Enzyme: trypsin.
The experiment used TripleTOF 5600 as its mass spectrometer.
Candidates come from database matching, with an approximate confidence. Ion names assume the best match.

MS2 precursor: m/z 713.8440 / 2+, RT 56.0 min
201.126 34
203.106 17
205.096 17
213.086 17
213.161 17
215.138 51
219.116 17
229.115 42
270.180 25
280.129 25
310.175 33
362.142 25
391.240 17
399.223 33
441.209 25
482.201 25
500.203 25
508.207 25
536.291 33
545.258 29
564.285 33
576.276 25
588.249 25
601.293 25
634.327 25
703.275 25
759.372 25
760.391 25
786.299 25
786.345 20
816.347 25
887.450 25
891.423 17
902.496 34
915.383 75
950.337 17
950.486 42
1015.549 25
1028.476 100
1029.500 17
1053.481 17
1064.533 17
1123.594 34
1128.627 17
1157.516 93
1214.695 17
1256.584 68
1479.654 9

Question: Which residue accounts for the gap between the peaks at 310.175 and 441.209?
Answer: Gap 131.034: methionine (M), residue mass 131.040.

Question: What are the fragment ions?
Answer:
- 270.180: b3
- 310.175: y2
- 362.142: TEM internal
- 399.223: b4
- 441.209: y3
- 786.345: y6
- 915.383: y7
- 1028.476: y8
- 1157.516: y9
- 1256.584: y10

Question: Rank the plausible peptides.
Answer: GIVELEDTEMYK
Reliability: 99%

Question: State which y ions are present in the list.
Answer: y2, y3, y6, y7, y8, y9 and y10.

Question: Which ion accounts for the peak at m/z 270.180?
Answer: Peak m/z 270.180 -> b3: the first 3 residues (GIV), charge 1+.

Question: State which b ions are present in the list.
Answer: b3 and b4.